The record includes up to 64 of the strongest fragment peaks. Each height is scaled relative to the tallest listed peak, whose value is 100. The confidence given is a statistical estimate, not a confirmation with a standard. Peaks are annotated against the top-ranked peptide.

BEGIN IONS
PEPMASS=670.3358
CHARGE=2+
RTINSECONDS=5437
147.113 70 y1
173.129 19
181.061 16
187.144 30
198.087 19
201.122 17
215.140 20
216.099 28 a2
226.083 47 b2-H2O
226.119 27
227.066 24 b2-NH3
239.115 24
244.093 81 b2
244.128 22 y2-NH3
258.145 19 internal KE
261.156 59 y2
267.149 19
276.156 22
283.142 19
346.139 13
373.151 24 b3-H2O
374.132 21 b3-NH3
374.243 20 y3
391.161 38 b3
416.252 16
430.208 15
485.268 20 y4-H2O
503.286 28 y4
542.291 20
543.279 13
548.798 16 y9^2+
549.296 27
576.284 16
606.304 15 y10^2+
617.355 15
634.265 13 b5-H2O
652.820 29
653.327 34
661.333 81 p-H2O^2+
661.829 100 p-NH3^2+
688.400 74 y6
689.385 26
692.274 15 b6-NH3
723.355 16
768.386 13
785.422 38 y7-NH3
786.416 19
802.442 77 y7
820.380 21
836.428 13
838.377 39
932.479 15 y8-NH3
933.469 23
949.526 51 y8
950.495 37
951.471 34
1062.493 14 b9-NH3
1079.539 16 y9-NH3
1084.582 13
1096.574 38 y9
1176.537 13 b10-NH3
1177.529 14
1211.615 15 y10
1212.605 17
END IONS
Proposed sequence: QDFFNGKELNK
How sure: confident, 99%
Modifications: none; Calculated mass: 1338.6568 Da; Precursor mass error: +0.2 ppm; Explained intensity: 61%; Cleavages seen: 9 of 10; Measured neutral mass: 1338.657 Da; Stretches of unproven order: G6-K7

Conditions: Biological source: Mus musculus. Proteolysis: trypsin. Instrument: Orbitrap Exploris 480 (fragmentation by HCD).